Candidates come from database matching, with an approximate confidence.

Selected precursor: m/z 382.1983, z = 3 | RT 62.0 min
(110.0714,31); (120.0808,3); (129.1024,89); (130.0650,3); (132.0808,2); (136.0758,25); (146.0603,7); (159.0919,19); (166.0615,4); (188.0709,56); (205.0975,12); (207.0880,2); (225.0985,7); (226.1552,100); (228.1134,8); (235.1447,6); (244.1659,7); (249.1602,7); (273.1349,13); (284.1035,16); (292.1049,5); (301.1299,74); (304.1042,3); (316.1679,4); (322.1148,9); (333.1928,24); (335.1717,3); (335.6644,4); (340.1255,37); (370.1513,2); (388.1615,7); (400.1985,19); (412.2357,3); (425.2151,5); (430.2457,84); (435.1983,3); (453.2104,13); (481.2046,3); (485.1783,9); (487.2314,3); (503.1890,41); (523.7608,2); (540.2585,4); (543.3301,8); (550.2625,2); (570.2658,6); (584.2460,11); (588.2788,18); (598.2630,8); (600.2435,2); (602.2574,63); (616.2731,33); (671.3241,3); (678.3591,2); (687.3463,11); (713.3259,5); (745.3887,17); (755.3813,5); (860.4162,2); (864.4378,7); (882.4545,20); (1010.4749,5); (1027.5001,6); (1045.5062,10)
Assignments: {"110.0714": "immonium H", "136.0758": "immonium Y", "159.0919": "immonium W", "205.0975": "y1", "235.1447": "a2", "316.1679": "y2-NH3", "322.1148": "internal-HSD-H2O", "333.1928": "y2", "340.1255": "internal-HSD", "370.1513": "internal-YHS-H2O", "388.1615": "internal-YHS", "400.1985": "b3", "412.2357": "y3-H2O", "430.2457": "y3", "453.2104": "internal-HSDI", "487.2314": "b4", "503.1890": "internal-YHSD", "543.3301": "y4", "584.2460": "b5-H2O", "602.2574": "b5", "745.3887": "y6", "864.4378": "y7-H2O", "882.4545": "y7", "1027.5001": "y8-H2O", "1045.5062": "y8"}
Proposed sequence: VYHSDIPKW (0.99)
Modifications: none
Monoisotopic mass: 1143.5713 Da
Precursor mass error: +1.5 ppm
Source protein: Beta-galactoside alpha-2,6-sialyltransferase 1 (ST6GAL1, P15907)
Position in protein: 261-269
Species: Homo sapiens
Precursor neutral mass: 1143.573 Da
Residues the ladder does not order: none

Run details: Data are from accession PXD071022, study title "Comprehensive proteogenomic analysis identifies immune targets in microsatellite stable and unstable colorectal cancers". Species sampled: Homo sapiens. Conditions of this sample: material: primary tumor tissue (large intestine); clinical group: colorectal adenocarcinoma; extract: HLA class I peptides (W6/32 immunoprecipitation). Sample preparation did not include digestion with a protease. Which instrument? Orbitrap Ascend.